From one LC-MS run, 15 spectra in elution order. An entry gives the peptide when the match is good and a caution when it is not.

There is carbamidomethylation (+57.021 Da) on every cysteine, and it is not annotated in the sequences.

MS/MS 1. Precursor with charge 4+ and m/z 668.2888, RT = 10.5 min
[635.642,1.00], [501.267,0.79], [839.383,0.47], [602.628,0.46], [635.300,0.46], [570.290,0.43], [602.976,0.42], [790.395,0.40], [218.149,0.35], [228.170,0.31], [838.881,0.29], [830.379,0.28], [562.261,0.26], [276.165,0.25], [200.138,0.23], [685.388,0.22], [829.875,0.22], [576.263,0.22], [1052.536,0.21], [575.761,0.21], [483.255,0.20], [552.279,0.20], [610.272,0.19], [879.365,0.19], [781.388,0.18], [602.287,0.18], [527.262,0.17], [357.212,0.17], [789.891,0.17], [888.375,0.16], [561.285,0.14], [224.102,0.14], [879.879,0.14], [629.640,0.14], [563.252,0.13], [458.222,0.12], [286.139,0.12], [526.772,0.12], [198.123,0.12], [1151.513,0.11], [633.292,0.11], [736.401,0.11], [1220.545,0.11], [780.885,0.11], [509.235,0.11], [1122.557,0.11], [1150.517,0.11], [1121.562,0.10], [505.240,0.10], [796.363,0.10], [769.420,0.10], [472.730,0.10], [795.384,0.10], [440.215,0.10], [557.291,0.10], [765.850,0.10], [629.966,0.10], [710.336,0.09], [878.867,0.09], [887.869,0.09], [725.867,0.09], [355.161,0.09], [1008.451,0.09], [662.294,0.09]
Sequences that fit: {"AVEEQGDDQDS(ph)EKSKPAGSDGERR": 0.40, "AVEEQGDDQDSEKS(ph)KPAGSDGERR": 0.20}
Same sequence; the site is what is uncertain.
Assignments for the first candidate:
472.730 y9²⁺
830.379 y8-NH3
1008.451 y19-H3PO4²⁺

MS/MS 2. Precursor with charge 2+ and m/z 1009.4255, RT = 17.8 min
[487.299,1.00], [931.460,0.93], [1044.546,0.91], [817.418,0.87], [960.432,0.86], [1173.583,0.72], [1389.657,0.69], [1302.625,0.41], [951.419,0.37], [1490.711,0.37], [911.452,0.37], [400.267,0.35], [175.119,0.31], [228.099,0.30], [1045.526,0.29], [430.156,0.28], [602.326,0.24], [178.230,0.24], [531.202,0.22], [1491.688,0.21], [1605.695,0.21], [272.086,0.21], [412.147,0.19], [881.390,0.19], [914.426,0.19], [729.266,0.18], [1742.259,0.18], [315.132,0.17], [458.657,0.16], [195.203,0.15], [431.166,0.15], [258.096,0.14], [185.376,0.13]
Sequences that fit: {"SAS(ph)SDTSEELNSQDSPKR": 0.65, "SASS(ph)DTSEELNSQDSPKR": 0.35}
Same sequence; the site is what is uncertain.
Protein match: Na(+)/H(+) exchange regulatory cofactor NHE-RF1 (Nherf1, P70441)
Assignments for the first candidate:
175.119 y1
228.099 b3-H3PO4
315.132 b4-H3PO4
400.267 y3
430.156 b5-H3PO4
487.299 y4
531.202 b6-H3PO4
602.326 y5
817.418 y7
914.426 y8-NH3
931.460 y8
960.432 parent-H3PO4²⁺
1044.546 y9
1173.583 y10
1302.625 y11
1389.657 y12
1490.711 y13

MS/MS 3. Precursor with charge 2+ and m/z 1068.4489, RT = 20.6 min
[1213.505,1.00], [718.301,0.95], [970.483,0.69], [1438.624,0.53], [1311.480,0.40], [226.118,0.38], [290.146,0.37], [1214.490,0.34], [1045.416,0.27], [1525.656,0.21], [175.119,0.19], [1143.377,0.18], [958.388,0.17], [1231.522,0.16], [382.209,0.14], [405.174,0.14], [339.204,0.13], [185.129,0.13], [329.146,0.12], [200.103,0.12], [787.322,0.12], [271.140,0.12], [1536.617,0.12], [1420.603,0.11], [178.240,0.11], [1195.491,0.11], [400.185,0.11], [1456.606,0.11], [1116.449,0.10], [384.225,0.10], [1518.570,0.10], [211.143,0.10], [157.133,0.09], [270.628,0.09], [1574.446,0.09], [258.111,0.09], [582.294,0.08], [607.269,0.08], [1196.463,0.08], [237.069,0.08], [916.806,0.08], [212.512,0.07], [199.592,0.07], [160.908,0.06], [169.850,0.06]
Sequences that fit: {"LAAGAESPQPASGNS(ph)PSEDDR": 0.99}
Error: +1.3 ppm
Protein match: Protein kinase C epsilon type (Prkce, P16054)
Assignments:
157.133 a2
175.119 y1
185.129 b2
200.103 int. AAG
226.118 int. PQ
258.111 int. GAE
271.140 int. AAGA
290.146 y2
329.146 int. AGAE
384.225 b5
405.174 y3
582.294 b7-H2O
718.301 y6
787.322 y7-H3PO4
958.388 y9-H3PO4
1045.416 y10-H3PO4
1116.449 y11-H3PO4
1213.505 y12-H3PO4
1311.480 y12
1438.624 y14-H3PO4
1525.656 y15-H3PO4

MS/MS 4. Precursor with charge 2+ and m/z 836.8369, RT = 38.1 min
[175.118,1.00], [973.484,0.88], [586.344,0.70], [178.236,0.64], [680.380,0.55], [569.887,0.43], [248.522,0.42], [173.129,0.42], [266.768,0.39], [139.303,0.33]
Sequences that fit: {"S(ph)ADCSVEEEPWKR": 0.55, "SADCS(ph)VEEEPWKR": 0.30}
Same sequence; the site is what is uncertain.
Protein match: Excitatory amino acid transporter 2 (Slc1a2, P43006)
Assignments for the first candidate:
175.118 y1
586.344 y4
973.484 y7

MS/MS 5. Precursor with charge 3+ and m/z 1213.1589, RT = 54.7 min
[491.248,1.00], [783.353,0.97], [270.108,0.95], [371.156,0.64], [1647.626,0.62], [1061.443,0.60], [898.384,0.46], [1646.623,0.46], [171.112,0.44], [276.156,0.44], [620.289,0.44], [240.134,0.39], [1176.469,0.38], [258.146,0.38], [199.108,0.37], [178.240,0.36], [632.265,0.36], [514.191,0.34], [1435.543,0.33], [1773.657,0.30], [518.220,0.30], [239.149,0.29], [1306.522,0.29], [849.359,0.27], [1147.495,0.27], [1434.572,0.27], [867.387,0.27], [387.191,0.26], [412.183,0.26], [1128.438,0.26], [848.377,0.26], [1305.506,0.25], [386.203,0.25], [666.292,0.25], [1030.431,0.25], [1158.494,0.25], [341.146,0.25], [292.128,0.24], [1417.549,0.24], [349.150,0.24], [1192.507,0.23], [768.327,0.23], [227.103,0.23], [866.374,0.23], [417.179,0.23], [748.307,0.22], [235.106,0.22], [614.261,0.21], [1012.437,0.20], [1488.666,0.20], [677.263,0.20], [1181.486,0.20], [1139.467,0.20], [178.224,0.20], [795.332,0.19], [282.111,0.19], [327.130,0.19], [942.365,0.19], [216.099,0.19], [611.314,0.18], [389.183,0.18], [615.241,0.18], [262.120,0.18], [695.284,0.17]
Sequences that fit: {"TPGDFNYAYQKPENAAGS(ph)PDEEDYDYESQEK": 0.95}
Error: +5.0 ppm
Protein match: Microtubule-associated protein 1B (Map1b, P14873)
Assignments:
171.112 a2
199.108 b2
216.099 int. SQ
227.103 int. PE
235.106 int. YA
258.146 y2-H2O
262.120 int. FN
270.108 int. PGD
276.156 y2
292.128 int. YQ
341.146 int. PEN
349.150 int. NYA
371.156 b4
386.203 y3-H2O
387.191 y3-NH3
412.183 int. PENA
417.179 int. PGDF
491.248 y4
518.220 b5
614.261 b6-H2O
615.241 b6-NH3
620.289 y5
632.265 b6
783.353 y6
795.332 b7
866.374 b8
898.384 y7
1061.443 y8
1139.467 b10-H2O
1176.469 y9
1305.506 y10
1417.549 y11-NH3
1434.572 y11
1646.623 y13
1647.626 y13 13C

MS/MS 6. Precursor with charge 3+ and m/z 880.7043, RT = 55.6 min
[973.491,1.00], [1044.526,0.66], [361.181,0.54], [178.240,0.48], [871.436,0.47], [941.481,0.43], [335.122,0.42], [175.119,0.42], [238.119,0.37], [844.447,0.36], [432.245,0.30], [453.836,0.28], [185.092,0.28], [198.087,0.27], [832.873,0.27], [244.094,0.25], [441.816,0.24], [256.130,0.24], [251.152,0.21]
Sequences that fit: {"DSDQVAQSDGEES(ph)PAAEEQLLGER": 0.35, "DS(ph)DQVAQSDGEESPAAEEQLLGER": 0.20, "DSDQVAQS(ph)DGEESPAAEEQLLGER": 0.05}
Same sequence; the site is what is uncertain.
Assignments for the first candidate:
175.119 y1
361.181 y3
844.447 y7
973.491 y8
1044.526 y9

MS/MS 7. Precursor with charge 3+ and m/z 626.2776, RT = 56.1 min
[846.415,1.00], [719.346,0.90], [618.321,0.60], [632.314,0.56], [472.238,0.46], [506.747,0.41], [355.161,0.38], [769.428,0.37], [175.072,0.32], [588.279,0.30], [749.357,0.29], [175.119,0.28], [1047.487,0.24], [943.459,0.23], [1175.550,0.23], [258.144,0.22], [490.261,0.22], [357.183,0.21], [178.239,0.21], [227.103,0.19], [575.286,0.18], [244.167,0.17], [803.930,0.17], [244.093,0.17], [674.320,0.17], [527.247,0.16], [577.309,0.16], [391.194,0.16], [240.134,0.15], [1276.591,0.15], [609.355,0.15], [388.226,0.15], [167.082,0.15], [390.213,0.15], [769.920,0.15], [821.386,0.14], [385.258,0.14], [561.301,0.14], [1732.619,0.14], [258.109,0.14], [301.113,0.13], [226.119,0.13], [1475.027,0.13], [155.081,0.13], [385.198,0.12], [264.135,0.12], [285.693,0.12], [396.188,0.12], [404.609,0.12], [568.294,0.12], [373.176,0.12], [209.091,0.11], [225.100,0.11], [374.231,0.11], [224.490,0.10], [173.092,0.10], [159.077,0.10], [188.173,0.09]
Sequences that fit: {"SSSGLATYS(ph)PPMGAVSER": 0.99}
Error: +1.9 ppm
Protein match: Neurofibromin (Nf1, Q04690)
Assignments:
155.081 int. AT-H2O
173.092 int. AT
175.072 b2
175.119 y1
240.134 int. SGL-H2O
244.093 b3-H2O
258.144 int. SGL
301.113 b4-H2O
373.176 y3-H2O
391.194 y3
472.238 y9²⁺
490.261 y4
506.747 y10-H3PO4²⁺
561.301 y5
588.279 y11-H3PO4²⁺
618.321 y6
674.320 y13-H3PO4²⁺
749.357 y7
846.415 y8
943.459 y9
1175.550 y11-H3PO4
1276.591 y12-H3PO4

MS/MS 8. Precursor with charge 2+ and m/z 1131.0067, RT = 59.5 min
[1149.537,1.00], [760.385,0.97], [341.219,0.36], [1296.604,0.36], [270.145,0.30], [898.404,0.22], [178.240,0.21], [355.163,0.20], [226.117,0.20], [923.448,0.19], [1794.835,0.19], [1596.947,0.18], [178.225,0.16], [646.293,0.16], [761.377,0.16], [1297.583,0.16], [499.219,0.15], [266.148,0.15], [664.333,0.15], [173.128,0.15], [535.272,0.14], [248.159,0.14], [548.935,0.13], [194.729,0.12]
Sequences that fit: {"TVS(ph)VPSEGQFPEYPQEGTTK": 0.55, "T(ph)VSVPSEGQFPEYPQEGTTK": 0.30}
Same sequence; the site is what is uncertain.
Protein match: RAS protein activator like 2 (Rasal2, E9PW37)
Assignments for the first candidate:
173.128 a2
226.117 int. PQ
248.159 y2
270.145 b3-H3PO4
355.163 int. PQE
535.272 y5
646.293 y6-NH3
760.385 y7
923.448 y8
1149.537 y10
1296.604 y11
1794.835 y16

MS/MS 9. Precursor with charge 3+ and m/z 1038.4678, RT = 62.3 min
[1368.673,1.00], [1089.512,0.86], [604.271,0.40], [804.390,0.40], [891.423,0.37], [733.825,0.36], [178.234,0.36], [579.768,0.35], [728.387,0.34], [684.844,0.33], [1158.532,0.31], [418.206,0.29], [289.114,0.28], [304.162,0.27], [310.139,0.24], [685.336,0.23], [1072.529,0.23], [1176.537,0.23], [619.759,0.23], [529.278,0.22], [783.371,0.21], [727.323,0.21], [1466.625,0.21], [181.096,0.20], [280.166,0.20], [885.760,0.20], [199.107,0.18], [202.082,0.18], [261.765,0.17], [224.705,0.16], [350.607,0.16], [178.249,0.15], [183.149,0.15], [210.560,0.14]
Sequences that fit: {"SNSVDTGPSSSLSTPTEPLS(ph)PTSSLGEERN": 0.90}
Error: +3.0 ppm
Protein match: Glycogen [starch] synthase, muscle (Gys1, Q9Z1E4)
Assignments:
181.096 int. TP-H2O
199.107 int. TP
202.082 b2
289.114 b3
418.206 y3
579.768 y11-H3PO4²⁺
604.271 y5
619.759 y11-H2O²⁺
684.844 y13-H3PO4²⁺
733.825 y13²⁺
804.390 y7
891.423 y8
1089.512 y10
1158.532 y11-H3PO4
1368.673 y13-H3PO4
1466.625 y13

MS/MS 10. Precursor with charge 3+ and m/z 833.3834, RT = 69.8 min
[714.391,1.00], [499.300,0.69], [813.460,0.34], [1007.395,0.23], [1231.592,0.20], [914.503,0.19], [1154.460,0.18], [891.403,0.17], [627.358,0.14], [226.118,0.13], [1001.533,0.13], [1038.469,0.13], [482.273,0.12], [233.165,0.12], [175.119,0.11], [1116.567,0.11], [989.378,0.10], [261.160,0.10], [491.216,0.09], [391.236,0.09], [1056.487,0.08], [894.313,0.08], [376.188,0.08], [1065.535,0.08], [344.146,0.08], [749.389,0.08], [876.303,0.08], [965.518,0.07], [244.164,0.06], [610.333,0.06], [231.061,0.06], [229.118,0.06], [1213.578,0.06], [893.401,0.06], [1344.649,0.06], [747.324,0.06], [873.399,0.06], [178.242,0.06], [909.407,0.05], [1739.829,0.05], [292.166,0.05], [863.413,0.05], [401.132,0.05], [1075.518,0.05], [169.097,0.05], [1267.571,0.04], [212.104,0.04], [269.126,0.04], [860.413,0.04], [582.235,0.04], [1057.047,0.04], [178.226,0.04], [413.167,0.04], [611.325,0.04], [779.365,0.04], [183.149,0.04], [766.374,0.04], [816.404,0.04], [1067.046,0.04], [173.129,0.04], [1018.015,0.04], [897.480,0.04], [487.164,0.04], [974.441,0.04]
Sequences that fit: {"KYS(ph)SCSTIFLDDSTVSQPNLR": 0.45, "KYSS(ph)CSTIFLDDSTVSQPNLR": 0.35, "KYSSCS(ph)TIFLDDSTVSQPNLR": 0.15}
Same sequence; the site is what is uncertain.
Protein match: Cyclin-Y-like protein 1 (Ccnyl1, D3YUJ3)
Assignments for the first candidate:
175.119 y1
212.104 int. PN
226.118 int. QP
229.118 int. LD
231.061 int. DD
233.165 int. IF-CO
261.160 int. IF
292.166 b2
344.146 int. LDD
376.188 int. FLD
482.273 y4-NH3
491.216 int. FLDD
499.300 y4
610.333 y5-NH3
627.358 y5
714.391 y6
813.460 y7
876.303 b7-H2O
894.313 b7
897.480 y8-NH3
909.407 b8-H3PO4
914.503 y8
989.378 b8-H2O
1001.533 y9
1007.395 b8
1056.487 b9-H3PO4
1116.567 y10
1154.460 b9
1213.578 y11-H2O
1231.592 y11

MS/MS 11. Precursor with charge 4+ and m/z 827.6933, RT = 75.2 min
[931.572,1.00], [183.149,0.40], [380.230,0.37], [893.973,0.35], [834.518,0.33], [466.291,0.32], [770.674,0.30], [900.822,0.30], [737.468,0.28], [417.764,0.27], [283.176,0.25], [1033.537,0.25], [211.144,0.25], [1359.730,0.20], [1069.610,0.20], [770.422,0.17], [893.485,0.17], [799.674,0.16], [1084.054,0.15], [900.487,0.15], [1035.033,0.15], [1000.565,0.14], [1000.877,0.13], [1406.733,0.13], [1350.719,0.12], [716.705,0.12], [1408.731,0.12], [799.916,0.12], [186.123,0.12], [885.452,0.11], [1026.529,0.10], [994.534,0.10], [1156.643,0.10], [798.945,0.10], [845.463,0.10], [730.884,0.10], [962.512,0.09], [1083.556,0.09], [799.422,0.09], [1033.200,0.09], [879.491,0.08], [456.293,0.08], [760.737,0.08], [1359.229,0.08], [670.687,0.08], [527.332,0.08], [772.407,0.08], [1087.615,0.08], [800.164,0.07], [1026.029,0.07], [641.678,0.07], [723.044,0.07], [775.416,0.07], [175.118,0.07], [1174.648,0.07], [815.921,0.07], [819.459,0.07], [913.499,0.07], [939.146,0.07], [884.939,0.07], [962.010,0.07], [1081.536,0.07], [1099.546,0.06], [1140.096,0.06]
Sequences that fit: {"LPPGKPGVGDVSRPFSPPIHSSS(ph)PPPIAPLAR": 0.50, "LPPGKPGVGDVSRPFSPPIHS(ph)SSPPPIAPLAR": 0.15, "LPPGKPGVGDVSRPFS(ph)PPIHSSSPPPIAPLAR": 0.10, "LPPGKPGVGDVSRPFSPPIHSS(ph)SPPPIAPLAR": 0.10}
Same sequence; the site is what is uncertain.
Protein match: SH3-containing GRB2-like protein 3-interacting protein 1 (Sgip1, Q8VD37)
Assignments for the first candidate:
175.118 y1
183.149 a2
186.123 int. GK
211.144 b2
283.176 int. PGK
380.230 int. PPGK
417.764 y8²⁺
456.293 y4
466.291 y9²⁺
527.332 y5
737.468 y7
799.422 y31⁴⁺
799.674 y31⁴⁺ 13C
834.518 y8
893.485 b18²⁺
900.487 b10-H2O
931.572 y9
939.146 y27³⁺
1033.200 y30³⁺
1033.537 y30³⁺ 13C
1081.536 y10-NH3
1087.615 y11-H3PO4
1140.096 b23-H3PO4²⁺
1174.648 y12-H3PO4
1359.229 y27-H3PO4²⁺
1359.730 y27-H3PO4²⁺ 13C

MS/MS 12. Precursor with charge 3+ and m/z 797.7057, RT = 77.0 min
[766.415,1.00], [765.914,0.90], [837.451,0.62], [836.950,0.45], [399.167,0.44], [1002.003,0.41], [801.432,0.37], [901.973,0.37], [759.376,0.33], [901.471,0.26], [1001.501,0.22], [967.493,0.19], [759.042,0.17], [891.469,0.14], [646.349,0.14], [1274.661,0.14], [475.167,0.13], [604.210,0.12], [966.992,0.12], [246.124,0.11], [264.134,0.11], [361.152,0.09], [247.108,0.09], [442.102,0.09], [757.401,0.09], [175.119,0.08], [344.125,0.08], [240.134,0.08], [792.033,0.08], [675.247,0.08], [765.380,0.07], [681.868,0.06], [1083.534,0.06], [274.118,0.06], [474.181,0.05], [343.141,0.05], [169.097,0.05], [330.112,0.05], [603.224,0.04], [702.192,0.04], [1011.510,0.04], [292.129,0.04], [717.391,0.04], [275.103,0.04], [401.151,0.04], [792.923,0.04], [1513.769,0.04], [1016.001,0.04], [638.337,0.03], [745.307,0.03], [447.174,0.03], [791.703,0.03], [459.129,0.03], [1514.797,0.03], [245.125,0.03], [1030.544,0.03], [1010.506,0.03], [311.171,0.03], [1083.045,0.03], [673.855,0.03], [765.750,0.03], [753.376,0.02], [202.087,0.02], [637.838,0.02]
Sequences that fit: {"QYS(ph)MEAAPAAPFRPSQGFLSR": 0.99}
Error: +3.1 ppm
Protein match: Ras/Rap GTPase-activating protein SynGAP (Syngap1, F6SEU4)
Assignments:
169.097 int. AP
175.119 y1
240.134 int. AAP
245.125 y2-NH3
264.134 a2
274.118 b2-H2O
275.103 b2-NH3
292.129 b2
311.171 int. AAPA
361.152 b3-H3PO4
442.102 b3-NH3
459.129 b3
637.838 y11-NH3²⁺
638.337 y11-NH3²⁺ 13C
646.349 y11²⁺
681.868 y12²⁺
717.391 y13²⁺
757.401 y14-NH3²⁺
765.914 y14²⁺
766.415 y14²⁺ 13C
791.703 parent-H2O³⁺
792.033 parent-NH3³⁺
792.923 y15-NH3²⁺
801.432 y15²⁺
836.950 y16²⁺
837.451 y16²⁺ 13C
891.469 y8
901.471 y17²⁺
901.973 y17²⁺ 13C
966.992 y18²⁺
967.493 y18²⁺ 13C
1001.501 y19-H3PO4²⁺
1002.003 y19-H3PO4²⁺ 13C
1030.544 y9-NH3
1274.661 y11-NH3

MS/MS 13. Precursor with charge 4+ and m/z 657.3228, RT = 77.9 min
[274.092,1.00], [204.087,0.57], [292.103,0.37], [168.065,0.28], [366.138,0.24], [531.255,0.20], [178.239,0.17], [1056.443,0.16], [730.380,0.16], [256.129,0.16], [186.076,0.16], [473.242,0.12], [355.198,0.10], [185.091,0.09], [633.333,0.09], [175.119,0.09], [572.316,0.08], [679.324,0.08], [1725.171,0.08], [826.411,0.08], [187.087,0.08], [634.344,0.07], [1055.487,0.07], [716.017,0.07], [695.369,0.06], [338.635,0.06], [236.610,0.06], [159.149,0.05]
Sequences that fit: {"(ac)-AAAVLSGASAGS(ph)PAGAPGGPGGLSAVGSGPR": 0.50, "(ac)-AAAVLS(ph)GASAGSPAGAPGGPGGLSAVGSGPR": 0.25, "(ac)-AAAVLSGAS(ph)AGSPAGAPGGPGGLSAVGSGPR": 0.15}
Same sequence; the site is what is uncertain.
Protein match: Proline-, glutamic acid- and leucine-rich protein 1 (Pelp1, Q9DBD5)
Assignments for the first candidate:
175.119 y1
185.091 b2
256.129 b3
355.198 b4
473.242 y5
572.316 y6
633.333 y15²⁺
730.380 y8

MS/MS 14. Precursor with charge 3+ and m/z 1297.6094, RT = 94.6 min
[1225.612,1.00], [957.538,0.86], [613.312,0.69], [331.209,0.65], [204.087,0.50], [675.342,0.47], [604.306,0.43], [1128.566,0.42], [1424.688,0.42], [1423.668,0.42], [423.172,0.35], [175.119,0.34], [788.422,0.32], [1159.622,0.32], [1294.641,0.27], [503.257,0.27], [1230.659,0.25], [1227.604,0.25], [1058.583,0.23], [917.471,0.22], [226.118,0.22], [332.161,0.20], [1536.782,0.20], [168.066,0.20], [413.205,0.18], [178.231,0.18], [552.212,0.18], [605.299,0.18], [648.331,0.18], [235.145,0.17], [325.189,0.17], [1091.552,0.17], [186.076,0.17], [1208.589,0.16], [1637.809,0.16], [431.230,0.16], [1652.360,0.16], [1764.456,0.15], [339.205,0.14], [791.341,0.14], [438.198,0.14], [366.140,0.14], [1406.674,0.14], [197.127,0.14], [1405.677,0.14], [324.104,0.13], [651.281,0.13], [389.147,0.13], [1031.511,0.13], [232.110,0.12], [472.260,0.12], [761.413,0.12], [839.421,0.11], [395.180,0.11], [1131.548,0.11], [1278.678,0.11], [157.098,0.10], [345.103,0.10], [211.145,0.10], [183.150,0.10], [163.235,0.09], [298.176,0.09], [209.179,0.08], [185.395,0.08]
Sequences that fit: {"VYCVEGTPINFSTATSLSDLTIES(ph)PPNELATGDGVR": 0.90}
Error: +2.4 ppm
Protein match: Adenomatous polyposis coli protein (Apc, Q61315)
Assignments:
157.098 int. GV
175.119 y1
183.150 int. PI-CO
211.145 int. PI
235.145 a2
324.104 int. YC
325.189 int. PIN
331.209 y3
389.147 int. CVE
423.172 b3
438.198 int. PPNE
503.257 y5
552.212 int. YCVE
604.306 y6
613.312 y12²⁺
651.281 b5
675.342 y7
788.422 y8
791.341 b7-H2O
917.471 y9
1031.511 y10
1128.566 y11
1208.589 y12-NH3
1225.612 y12
1294.641 y13-H3PO4
1637.809 y16-H3PO4

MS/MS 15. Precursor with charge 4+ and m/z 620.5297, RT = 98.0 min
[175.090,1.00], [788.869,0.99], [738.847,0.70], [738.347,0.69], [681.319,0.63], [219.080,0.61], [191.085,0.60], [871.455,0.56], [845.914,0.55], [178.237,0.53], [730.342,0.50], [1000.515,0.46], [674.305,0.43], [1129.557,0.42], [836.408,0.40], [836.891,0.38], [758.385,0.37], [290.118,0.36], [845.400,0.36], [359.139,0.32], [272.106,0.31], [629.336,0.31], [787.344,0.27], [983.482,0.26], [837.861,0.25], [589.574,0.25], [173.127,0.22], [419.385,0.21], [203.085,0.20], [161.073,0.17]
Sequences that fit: {"AMSMASILTNTMEELEES(ph)RQK": 0.99}
Error: +2.2 ppm
Protein match: Sodium channel protein type 2 subunit alpha (Scn2a, B1AWN6)
Assignments:
175.090 a2
191.085 int. MS-CO
203.085 b2
219.080 int. MS
272.106 b3-H2O
290.118 b3
629.336 y5-H3PO4
674.305 b7-H2O
681.319 y11-H3PO4²⁺
738.347 y12-H3PO4²⁺
738.847 y12-H3PO4²⁺ 13C
758.385 y6-H3PO4
787.344 y12²⁺
788.869 y13-H3PO4²⁺
837.861 y13²⁺
845.400 y14-H3PO4²⁺
871.455 y7-H3PO4
1000.515 y8-H3PO4
1129.557 y9-H3PO4

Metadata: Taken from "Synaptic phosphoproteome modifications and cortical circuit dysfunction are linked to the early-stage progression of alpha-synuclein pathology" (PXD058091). Sample species: Mus musculus. Conditions of this sample: strain: C57; material: sensorimotor cortex homogenate; treatment: alpha-synuclein preformed fibrils; time: 3 months post-injection; extract: phosphopeptide enrichment (PolyMAC). The protein sample was treated with trypsin for digestion. Spectra were acquired by HCD fragmentation; the instrument was Orbitrap Fusion Lumos.